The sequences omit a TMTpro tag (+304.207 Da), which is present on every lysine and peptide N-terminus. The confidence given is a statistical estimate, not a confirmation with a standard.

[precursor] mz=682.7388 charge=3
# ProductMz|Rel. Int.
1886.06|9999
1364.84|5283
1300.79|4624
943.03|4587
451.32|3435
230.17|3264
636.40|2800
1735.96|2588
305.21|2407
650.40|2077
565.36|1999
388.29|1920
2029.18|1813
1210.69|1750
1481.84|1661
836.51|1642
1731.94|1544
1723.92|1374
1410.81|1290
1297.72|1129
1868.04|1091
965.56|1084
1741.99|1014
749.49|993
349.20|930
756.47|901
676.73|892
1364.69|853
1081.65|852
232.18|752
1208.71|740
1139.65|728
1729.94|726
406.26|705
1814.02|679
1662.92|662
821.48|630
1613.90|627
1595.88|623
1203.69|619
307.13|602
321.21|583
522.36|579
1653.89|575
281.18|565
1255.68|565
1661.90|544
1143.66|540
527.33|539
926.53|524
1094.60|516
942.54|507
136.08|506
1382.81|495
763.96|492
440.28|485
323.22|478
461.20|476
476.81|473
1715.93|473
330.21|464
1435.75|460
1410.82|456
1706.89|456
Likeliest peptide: TNKEESLANK [99%]
Modified residues: only the fixed ones | Calculated mass: 2045.1939 Da | Bonds covered: 9 of 9 | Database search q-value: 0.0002 | Organism: Mus musculus | Observed mass: 2045.195 Da
Explained peaks: 451.32: y1; 565.36: y2; 636.40: y3; 749.49: y4; 836.51: y5; 965.56: y6; 1094.60: y7; 763.96: y8++; 406.26: b1; 476.81: b3++; 1081.65: b4; 1210.69: b5; 1297.72: b6; 1410.81: b7; 1481.84: b8; 1595.88: b9; 1382.81: a7; 676.73: prec-H2O+++; 305.21: whole tag

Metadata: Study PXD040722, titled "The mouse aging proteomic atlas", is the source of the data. This one is from Mus musculus. Experimental condition: strain: C57BL/6J; genotype: wild type; mixed in run: ages 6, 15, 24 and 30 months. The proteins underwent trypsin digestion. Acquired on Orbitrap Fusion Lumos.